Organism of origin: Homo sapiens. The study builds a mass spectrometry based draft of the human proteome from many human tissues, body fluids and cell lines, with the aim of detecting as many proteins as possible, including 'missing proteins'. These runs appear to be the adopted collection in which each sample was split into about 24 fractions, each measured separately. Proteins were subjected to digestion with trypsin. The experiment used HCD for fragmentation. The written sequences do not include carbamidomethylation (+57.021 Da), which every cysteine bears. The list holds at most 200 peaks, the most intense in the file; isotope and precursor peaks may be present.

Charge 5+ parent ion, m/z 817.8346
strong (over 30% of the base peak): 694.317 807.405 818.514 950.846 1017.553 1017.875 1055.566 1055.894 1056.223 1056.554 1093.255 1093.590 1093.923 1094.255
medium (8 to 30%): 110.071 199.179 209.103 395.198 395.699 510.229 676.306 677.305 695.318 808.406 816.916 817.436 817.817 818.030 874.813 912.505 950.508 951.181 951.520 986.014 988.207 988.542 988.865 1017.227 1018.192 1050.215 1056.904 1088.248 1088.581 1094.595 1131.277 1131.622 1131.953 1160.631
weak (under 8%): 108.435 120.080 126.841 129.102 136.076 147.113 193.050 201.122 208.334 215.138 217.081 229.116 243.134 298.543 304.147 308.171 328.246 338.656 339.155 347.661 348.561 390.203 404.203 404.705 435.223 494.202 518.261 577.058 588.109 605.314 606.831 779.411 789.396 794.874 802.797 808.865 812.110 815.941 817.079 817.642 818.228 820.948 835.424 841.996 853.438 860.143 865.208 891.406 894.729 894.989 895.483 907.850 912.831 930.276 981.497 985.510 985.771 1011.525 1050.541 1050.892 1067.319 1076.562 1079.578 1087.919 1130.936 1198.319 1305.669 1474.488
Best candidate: HAVSDPSILDSLDLNEDEREVLINNINRRLTPQAVK at M+1, 0.70 or HAVSDPSILDSLDLN(+0.98)EDEREVLINNINRRLTPQAVK, 0.10
Neutral mass: 4084.137 Da (M+1 peak)
Identified fragments for the leading candidate:
147.113 y1
950.508 y24^3
988.207 y25^3
1017.227 y26^3
1055.566 y27^3
1093.255 y28^3
1130.936 y29^3
209.103 b2
308.171 b3
395.198 b4
510.229 b5
304.147 b6^2
694.317 b7
347.661 b7^2
807.405 b8
404.203 b8^2
518.261 b10^2
789.396 b15^2
129.102 y1-H2O
676.306 b7-H2O
338.656 b7-H2O^2
201.122 internal SI
215.138 internal LT
229.116 internal LD
110.071 Imm-H
339.155 b7-H2O^2 isotope
404.705 b8^2 isotope
677.305 b7-H2O isotope
695.318 b7 isotope
808.406 b8 isotope
950.846 y24^3 isotope
951.181 y24^3 2nd isotope
951.520 y24^3 3rd isotope
988.542 y25^3 isotope
1017.553 y26^3 isotope
1055.894 y27^3 isotope
1056.223 y27^3 2nd isotope
1056.554 y27^3 3rd isotope
1093.590 y28^3 isotope
1093.923 y28^3 2nd isotope
1094.255 y28^3 3rd isotope
1131.277 y29^3 isotope